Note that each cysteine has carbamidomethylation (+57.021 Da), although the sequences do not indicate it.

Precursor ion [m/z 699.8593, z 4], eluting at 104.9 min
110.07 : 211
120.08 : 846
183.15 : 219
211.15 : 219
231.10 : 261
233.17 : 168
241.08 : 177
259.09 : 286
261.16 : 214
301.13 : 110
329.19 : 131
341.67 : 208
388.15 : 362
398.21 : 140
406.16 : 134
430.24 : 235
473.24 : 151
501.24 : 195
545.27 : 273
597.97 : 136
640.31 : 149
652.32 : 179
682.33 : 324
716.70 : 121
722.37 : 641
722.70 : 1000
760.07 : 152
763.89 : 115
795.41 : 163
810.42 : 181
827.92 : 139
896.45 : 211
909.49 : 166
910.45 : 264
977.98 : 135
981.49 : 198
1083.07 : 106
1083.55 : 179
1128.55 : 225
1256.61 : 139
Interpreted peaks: 329.19 [y3], 430.24 [y4], 545.27 [y5], 682.33 [y6], 341.67 [y6++], 795.41 [y7], 398.21 [y7++], 910.45 [y8], 981.49 [y9], 1128.55 [y10], 1256.61 [y11], 827.92 [y15++], 896.45 [y16++], 597.97 [y16+++], 977.98 [y17++], 652.32 [y17+++], 722.37 [y19+++], 760.07 [y20+++], 259.09 [b2], 406.16 [b3], 241.08 [b2-H2O], 388.15 [b3-H2O], 501.24 [b4-H2O], 231.10 [a2], 183.15 [int IP-CO], 211.15 [int IP], 233.17 [int FL-CO], 261.16 [int FL], 301.13 [int YH], 640.31 [int PIYHQ(deam)], 110.07 [Imm-H], 120.08 [Imm-F], 722.70 [y19+++ isotope]
Interpretation: EEFLIPIYHQ(deam)VAVQFADLHDTPGR
P(correct): 40%
Competing matches: EEFLIPIYHQVAVQ(deam)FADLHDTPGR (40%)
Observed mass: 2795.408 Da

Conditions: The sample under study is from Homo sapiens. Sample details: material: RNA pull-down eluate; treatment: bait: biotinylated sense HILPS RNA. Digestion was done with trypsin. For these measurements the instrument was Q Exactive and fragmentation was done by HCD.